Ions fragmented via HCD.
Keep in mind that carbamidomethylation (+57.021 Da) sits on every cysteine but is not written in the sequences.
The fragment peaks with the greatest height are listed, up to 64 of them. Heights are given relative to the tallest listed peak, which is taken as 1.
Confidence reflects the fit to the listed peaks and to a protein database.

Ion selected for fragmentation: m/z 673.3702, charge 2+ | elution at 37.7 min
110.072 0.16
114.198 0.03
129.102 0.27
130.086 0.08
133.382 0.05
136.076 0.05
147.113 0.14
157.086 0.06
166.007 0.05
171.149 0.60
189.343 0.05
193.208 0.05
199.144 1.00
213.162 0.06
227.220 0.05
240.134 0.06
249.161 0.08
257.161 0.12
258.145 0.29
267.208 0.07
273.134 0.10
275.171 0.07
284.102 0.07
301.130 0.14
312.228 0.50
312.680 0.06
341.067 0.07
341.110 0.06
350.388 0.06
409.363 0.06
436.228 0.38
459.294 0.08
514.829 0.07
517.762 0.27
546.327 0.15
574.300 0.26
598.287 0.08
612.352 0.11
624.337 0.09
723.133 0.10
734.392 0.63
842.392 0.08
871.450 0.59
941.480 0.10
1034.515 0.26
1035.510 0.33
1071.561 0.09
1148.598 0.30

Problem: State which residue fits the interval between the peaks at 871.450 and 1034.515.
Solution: That is a gap of 163.065, so it matches tyrosine (Y) (residue mass 163.063).

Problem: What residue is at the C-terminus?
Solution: Lysine, symbol K.

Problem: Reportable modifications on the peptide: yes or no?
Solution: No, nothing to report.

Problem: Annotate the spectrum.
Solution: 147.113 y1, 275.171 y2, 459.294 y4, 546.327 y5, 734.392 y7, 871.450 y8, 436.228 y8 2+, 1034.515 y9, 517.762 y9 2+, 574.300 y10 2+, 199.144 b2, 312.228 b3, 612.352 b5, 1071.561 b10, 129.102 y1-H2O, 130.086 y1-NH3, 257.161 y2-H2O, 258.145 y2-NH3, 171.149 a2, 213.162 internal VI, 273.134 internal YH-CO, 301.130 internal YH, 110.072 imm. H, 136.076 imm. Y, 1035.510 y9 iso1

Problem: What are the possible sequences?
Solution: VVIYHGMSALQK, probability 0.99

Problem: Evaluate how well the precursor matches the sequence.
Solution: Against the calculated m/z of 673.3685, the error is +2.6 ppm.

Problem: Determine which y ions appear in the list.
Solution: y1, y2, y4, y5, y7, y8, y9 and y10.